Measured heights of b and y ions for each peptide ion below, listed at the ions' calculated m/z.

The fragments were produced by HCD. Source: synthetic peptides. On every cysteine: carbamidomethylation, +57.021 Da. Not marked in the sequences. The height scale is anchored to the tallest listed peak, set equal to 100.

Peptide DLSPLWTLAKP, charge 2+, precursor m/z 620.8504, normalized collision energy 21
116.07|48 (y1)
229.12|64 (b2)
244.17|35 (y2)
315.20|9 (y3)
316.15|72 (b3)
413.20|2 (b4)
428.29|6 (y4)
463.28|98 (y8^2)
506.79|69 (y9^2)
526.29|6 (b5)
529.33|14 (y5)
563.32|8 (b10^2)
712.37|16 (b6)
715.41|12 (y6)
813.41|5 (b7)
828.50|4 (y7)
925.55|100 (y8)
997.54|37 (b9)
1012.58|58 (y9)
1125.63|16 (b10)

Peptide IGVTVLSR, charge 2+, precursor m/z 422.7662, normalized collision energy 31
171.11|25 (b2)
175.12|11 (y1)
237.66|1 (y4^2)
262.15|7 (y2)
270.18|4 (b3)
288.18|1 (y5^2)
337.71|1 (y6^2)
371.23|2 (b4)
375.24|22 (y3)
470.30|1 (b5)
474.30|30 (y4)
575.35|88 (y5)
674.42|23 (y6)
731.44|100 (y7)

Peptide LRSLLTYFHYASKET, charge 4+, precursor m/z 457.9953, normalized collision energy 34
120.07|13 (y1)
179.12|1 (b3^2)
235.66|1 (b4^2)
249.11|3 (y2)
270.19|13 (b2)
292.20|1 (b5^2)
328.16|1 (y8^3)
342.72|3 (b6^2)
349.67|6 (y6^2)
357.22|40 (b3)
377.20|6 (y3)
418.20|18 (y7^2)
464.24|8 (y4)
470.31|100 (b4)
491.74|13 (y8^2)
527.62|1 (b13^3)
535.27|9 (y5)
570.64|1 (b14^3)
573.27|10 (y9^2)
583.39|24 (b5)
623.79|8 (y10^2)
680.33|3 (y11^2)
684.44|3 (b6)
698.34|16 (y6)
835.39|7 (y7)
982.46|3 (y8)
1145.53|1 (y9)

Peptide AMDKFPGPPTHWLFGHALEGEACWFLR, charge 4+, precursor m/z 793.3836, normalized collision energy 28
175.12|32 (y1)
203.08|17 (b2)
288.20|10 (y2)
318.11|14 (b3)
391.19|26 (y5^2)
435.27|18 (y3)
446.21|34 (b4)
590.28|18 (b11^2)
593.28|83 (b5)
607.30|81 (b16^3)
621.35|32 (y4)
630.98|68 (b17^3)
668.67|15 (b18^3)
676.33|4 (y11^2)
683.32|9 (b12^2)
690.33|6 (b6)
710.34|6 (y17^3)
711.68|19 (b19^3)
730.69|10 (b20^3)
739.87|7 (b13^2)
744.86|11 (y12^2)
747.35|26 (b7)
773.37|14 (y13^2)
773.71|16 (b21^3)
776.38|9 (y19^3)
781.38|44 (y5)
797.38|7 (b22^3)
808.73|27 (y20^3)
813.40|8 (b14^2)
827.74|10 (y21^3)
841.91|44 (b15^2)
846.90|7 (y14^2)
852.42|51 (y6)
860.09|62 (y22^3)
903.44|25 (y15^2)
909.11|23 (y23^3)
910.44|20 (b16^2)
945.96|8 (b17^2)
981.46|16 (y7)
996.48|27 (y16^2)
1002.50|7 (b18^2)
1038.48|100 (y8)
1042.50|7 (b10)
1065.01|11 (y17^2)
1095.53|3 (b20^2)
1164.06|11 (y19^2)
1167.53|78 (y9)
1179.56|4 (b11)
1195.57|5 (b22^2)
1212.59|8 (y20^2)
1241.10|8 (y21^2)
1280.61|40 (y10)
1289.63|12 (y22^2)
1351.65|21 (y11)
1692.80|3 (y14)

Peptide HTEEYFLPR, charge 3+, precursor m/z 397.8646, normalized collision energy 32
136.59|4 (y2^2)
175.12|68 (y1)
193.13|1 (y3^2)
239.11|35 (b2)
272.17|100 (y2)
368.16|15 (b3)
385.26|62 (y3)
497.20|51 (b4)
532.32|60 (y4)
660.26|23 (b5)
695.39|4 (y5)
807.33|5 (b6)

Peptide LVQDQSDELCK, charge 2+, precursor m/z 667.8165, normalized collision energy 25
147.11|10 (y1)
213.16|39 (b2)
307.14|18 (y2)
341.22|20 (b3)
420.23|9 (y3)
440.20|2 (y7^2)
456.25|8 (b4)
497.71|1 (y8^2)
549.27|10 (y4)
561.74|100 (y9^2)
584.30|5 (b5)
611.27|19 (y10^2)
664.30|11 (y5)
671.34|2 (b6)
751.33|27 (y6)
786.36|2 (b7)
879.39|14 (y7)
915.41|2 (b8)
994.41|46 (y8)
1028.49|2 (b9)
1122.47|49 (y9)
1188.52|2 (b10)
1221.54|3 (y10)

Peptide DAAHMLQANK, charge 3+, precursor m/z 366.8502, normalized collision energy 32
147.11|100 (y1)
187.07|31 (b2)
261.16|44 (y2)
332.19|47 (y3)
395.17|26 (b4)
421.22|16 (y7^2)
456.74|9 (y8^2)
460.25|42 (y4)
526.21|9 (b5)
573.34|17 (y5)
704.38|24 (y6)

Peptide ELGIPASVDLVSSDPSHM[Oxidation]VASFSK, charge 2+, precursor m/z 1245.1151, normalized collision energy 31
147.11|5 (y1)
234.14|11 (y2)
243.13|18 (b2)
300.16|100 (b3)
381.21|9 (y3)
413.24|15 (b4)
468.25|26 (y4)
539.28|22 (y5)
638.35|10 (y6)
668.36|4 (b7)
698.31|4 (y13^2)
785.39|11 (y7)
882.46|5 (b9)
911.44|5 (y17^2)
922.45|8 (y8)
954.95|4 (y18^2)
1039.00|57 (y20^2)
1106.53|68 (y10)
1181.64|4 (b12)
1308.59|14 (y12)
1395.62|39 (y13)
1494.69|16 (y14)
1607.77|6 (y15)
1722.80|10 (y16)
1908.90|5 (y18)